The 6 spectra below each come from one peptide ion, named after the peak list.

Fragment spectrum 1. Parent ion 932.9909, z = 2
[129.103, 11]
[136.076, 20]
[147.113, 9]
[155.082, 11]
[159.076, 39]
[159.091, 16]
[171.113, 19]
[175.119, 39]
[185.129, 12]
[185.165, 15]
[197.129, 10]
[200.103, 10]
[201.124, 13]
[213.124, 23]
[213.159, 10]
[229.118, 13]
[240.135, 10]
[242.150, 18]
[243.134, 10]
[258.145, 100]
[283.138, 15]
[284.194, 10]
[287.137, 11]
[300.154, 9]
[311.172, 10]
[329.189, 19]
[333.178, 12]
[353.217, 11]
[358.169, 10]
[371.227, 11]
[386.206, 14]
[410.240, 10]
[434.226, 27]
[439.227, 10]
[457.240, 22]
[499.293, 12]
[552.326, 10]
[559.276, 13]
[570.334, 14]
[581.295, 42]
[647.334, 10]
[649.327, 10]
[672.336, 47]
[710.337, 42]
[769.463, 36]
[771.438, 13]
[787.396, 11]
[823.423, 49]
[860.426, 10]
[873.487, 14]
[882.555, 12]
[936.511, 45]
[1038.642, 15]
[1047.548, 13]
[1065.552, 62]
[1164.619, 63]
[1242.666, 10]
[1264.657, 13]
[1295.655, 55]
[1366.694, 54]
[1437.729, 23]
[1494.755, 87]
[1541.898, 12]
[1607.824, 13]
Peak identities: 147.113: y1; 333.178: y3; 434.226: y4; 581.295: y5; 710.337: y6; 823.423: y7; 936.511: y8; 1065.552: y9; 1164.619: y10; 1295.655: y11; 1366.694: y12; 1437.729: y13; 1494.755: y14; 1607.824: y15; 159.076: b2; 258.145: b3; 371.227: b4; 499.293: b6; 129.103: y1-H2O; 1047.548: y9-H2O; 240.135: b3-H2O; 353.217: b4-H2O; 410.240: b5-H2O; 171.113: internal-AV; 185.165: internal-VI-CO; 200.103: internal-GAA; 201.124: internal-VE-CO; 213.159: internal-VI; 229.118: internal-VE; 242.150: internal-IGA; 243.134: internal-EI
Best match: SAVIGAAMVEILEFTGEK, probability 0.99
Theoretical neutral mass: 1863.9652 Da; From protein: Arginine--tRNA ligase (argS3, A0ABY3Z4H3); Precursor neutral mass: 1863.967 Da; Residues whose order the peaks leave open: S1-A2, G16-E17

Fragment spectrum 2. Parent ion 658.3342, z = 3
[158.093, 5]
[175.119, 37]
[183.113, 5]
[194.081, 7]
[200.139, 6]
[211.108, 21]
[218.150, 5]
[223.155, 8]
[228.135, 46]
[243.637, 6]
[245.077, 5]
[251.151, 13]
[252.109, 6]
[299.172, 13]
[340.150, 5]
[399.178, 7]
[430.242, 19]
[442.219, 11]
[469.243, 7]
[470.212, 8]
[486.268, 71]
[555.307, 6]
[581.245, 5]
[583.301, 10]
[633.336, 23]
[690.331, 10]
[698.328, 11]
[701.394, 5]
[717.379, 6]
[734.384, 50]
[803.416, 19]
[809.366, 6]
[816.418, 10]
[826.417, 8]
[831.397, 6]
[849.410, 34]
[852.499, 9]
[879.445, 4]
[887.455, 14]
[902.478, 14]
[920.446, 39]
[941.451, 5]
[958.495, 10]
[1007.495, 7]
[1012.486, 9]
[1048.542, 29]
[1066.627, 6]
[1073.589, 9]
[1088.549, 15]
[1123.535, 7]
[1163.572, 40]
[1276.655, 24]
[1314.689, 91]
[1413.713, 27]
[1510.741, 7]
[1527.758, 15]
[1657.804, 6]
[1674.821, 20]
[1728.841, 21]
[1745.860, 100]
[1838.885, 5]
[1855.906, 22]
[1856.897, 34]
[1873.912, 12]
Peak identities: 175.119: y1; 486.268: y4; 243.637: y4^2; 633.336: y5; 734.384: y6; 849.410: y7; 920.446: y8; 1048.542: y9; 1163.572: y10; 1276.655: y11; 1413.713: y12; 1527.758: y13; 1674.821: y14; 1745.860: y15; 1873.912: y16; 228.135: b2; 299.172: b3; 158.093: y1-NH3; 469.243: y4-NH3; 831.397: y7-H2O; 1510.741: y13-NH3; 1657.804: y14-NH3; 1728.841: y15-NH3; 1855.906: y16-H2O; 1856.897: y16-NH3; 211.108: b2-NH3; 200.139: a2; 223.155: internal-HL-CO; 251.151: internal-HL; 252.109: internal-NH; 399.178: internal-FNH; 470.212: internal-AFNH
Best match: VQAFNHLDKADTFPVDR, probability 0.99
Theoretical neutral mass: 1971.9803 Da; From protein: Cysteine protease YraA (yraA1, A0ABY3YVX8); Precursor neutral mass: 1971.981 Da; Residues whose order the peaks leave open: P14-D16

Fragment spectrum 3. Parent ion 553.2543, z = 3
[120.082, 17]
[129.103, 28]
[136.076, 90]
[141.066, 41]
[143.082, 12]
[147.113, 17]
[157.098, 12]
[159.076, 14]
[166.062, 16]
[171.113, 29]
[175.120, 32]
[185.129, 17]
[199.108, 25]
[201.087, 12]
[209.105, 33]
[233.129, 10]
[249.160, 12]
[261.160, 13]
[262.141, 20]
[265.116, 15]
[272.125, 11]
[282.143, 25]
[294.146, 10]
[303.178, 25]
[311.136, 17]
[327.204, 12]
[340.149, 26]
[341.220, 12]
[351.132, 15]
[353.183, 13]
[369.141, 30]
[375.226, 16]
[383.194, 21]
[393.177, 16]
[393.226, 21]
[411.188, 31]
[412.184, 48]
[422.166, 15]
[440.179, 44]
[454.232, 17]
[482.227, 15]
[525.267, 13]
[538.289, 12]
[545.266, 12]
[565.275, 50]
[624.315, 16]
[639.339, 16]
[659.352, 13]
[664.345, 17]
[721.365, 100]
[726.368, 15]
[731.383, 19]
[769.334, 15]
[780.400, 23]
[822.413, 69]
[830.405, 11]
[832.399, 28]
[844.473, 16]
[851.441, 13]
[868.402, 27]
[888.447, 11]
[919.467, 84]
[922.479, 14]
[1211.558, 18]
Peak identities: 147.113: y1; 262.141: y2; 375.226: y3; 538.289: y4; 639.339: y5; 726.368: y6; 209.105: b2; 769.334: b7; 129.103: y1-H2O; 136.076: imm Y
Best match: AHPYEGNYSTYLDK, probability 0.99
Theoretical neutral mass: 1656.7420 Da; From protein: Energy-dependent translational throttle protein EttA (ettA, A0ABY3Z888); Precursor neutral mass: 1656.741 Da; Residues whose order the peaks leave open: A1-H2, P3-N7

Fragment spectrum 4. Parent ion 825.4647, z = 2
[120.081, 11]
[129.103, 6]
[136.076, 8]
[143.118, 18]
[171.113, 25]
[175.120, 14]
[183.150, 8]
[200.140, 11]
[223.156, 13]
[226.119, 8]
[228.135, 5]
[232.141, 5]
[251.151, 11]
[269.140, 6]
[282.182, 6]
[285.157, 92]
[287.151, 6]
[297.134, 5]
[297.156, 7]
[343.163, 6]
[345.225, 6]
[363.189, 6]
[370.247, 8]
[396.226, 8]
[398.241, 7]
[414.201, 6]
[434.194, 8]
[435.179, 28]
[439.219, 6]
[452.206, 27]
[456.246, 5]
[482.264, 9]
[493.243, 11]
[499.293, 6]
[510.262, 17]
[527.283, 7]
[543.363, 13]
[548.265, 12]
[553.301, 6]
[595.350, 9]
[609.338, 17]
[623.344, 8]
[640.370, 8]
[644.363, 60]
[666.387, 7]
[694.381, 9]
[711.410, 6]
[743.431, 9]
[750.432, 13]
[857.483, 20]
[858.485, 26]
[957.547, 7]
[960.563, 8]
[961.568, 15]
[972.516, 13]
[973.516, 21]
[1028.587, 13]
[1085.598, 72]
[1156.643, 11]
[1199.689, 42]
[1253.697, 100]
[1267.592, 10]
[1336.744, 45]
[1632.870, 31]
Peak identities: 363.189: y3; 644.363: y6; 743.431: y7; 857.483: y8; 171.113: b2; 285.157: b3; 398.241: b4; 129.103: y1-H2O; 1156.643: b13-H2O; 143.118: a2; 370.247: a4; 226.119: internal-PGA; 282.182: internal-PAL; 297.156: internal-PGAA; 396.226: internal-PGAAV
Best match: GINLPGAAVNVPALSEK, probability 0.99
Theoretical neutral mass: 1648.9148 Da; From protein: Pyruvate kinase (pyk1, A0ABY3YYB1); Precursor neutral mass: 1648.915 Da; Residues whose order the peaks leave open: G1-I2, P5-V9, P12-L14, S15-K17

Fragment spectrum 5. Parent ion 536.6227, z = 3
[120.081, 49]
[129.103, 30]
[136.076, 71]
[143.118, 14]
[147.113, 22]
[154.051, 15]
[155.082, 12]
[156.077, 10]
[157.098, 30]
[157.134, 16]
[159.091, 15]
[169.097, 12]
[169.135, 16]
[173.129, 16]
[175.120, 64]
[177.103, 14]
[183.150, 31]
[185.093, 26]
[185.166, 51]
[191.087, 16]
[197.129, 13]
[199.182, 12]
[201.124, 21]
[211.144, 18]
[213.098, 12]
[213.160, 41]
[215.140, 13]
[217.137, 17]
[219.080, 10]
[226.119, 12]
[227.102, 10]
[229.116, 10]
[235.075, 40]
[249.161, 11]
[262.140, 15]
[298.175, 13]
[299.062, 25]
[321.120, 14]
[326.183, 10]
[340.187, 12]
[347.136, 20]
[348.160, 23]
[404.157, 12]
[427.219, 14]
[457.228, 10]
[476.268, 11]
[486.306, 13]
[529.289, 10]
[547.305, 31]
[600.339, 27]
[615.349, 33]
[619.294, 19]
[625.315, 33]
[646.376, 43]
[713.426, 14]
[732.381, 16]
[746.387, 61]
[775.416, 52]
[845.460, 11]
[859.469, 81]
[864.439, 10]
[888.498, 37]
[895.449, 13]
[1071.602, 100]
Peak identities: 147.113: y1; 262.140: y2; 619.294: y5; 732.381: y6; 895.449: y7; 600.339: b6; 713.426: b7; 129.103: y1-H2O; 859.469: b8-NH3; 136.076: imm Y
Best match: KAETGIIYIDEIDK, probability 0.90
Theoretical neutral mass: 1606.8454 Da; From protein: ATP-dependent Clp protease ATP-binding subunit ClpX (clpX, A0ABY3Z8K5); Precursor neutral mass: 1606.846 Da; Residues whose order the peaks leave open: K1-I6, D10-I12

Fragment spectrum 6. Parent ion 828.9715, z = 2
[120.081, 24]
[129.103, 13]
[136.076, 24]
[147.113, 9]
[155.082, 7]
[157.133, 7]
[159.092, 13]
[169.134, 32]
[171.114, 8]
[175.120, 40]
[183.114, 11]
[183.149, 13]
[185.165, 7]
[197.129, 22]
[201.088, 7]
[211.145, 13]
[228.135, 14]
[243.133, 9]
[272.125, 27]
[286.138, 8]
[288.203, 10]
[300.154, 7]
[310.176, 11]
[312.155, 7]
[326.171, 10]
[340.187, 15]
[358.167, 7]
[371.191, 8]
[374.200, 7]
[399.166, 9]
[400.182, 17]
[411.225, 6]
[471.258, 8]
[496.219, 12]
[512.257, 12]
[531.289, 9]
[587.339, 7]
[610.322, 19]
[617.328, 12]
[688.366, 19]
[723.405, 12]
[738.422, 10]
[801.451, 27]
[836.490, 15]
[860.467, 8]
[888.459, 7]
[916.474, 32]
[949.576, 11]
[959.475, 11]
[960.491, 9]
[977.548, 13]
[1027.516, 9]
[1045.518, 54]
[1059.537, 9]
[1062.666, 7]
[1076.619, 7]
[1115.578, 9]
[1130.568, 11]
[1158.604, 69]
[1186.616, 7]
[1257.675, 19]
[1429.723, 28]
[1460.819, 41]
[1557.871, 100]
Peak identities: 147.113: y1; 310.176: y2; 411.225: y3; 610.322: y6; 723.405: y7; 836.490: y8; 949.576: y9; 1062.666: y10; 1460.819: y13; 1557.871: y14; 197.129: b2; 129.103: y1-H2O; 169.134: a2; 399.166: internal-PWD; 496.219: internal-PPWD; 738.422: internal-PWDLLL; 136.076: imm Y; 159.092: imm W
Best match: VPPWDLLLLGAATYK, probability 0.99
Theoretical neutral mass: 1655.9287 Da; From protein: Sporulation protein YjcA (yjcA, A0ABY3ZEW7); Precursor neutral mass: 1655.928 Da; Residues whose order the peaks leave open: P3-D5, G10-A12

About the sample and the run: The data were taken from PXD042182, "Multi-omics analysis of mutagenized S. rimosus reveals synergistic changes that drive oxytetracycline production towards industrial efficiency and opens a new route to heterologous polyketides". The sample is from Streptomyces rimosus subsp. rimosus. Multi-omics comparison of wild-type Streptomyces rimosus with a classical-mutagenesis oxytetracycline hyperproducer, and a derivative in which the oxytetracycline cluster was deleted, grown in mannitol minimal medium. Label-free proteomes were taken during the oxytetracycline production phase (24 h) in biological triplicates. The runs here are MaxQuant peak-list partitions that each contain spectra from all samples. Cleavage enzyme: trypsin. Which instrument? Q Exactive HF. Processing: isotope clusters collapsed and converted to charge 1; other peaks left as measured.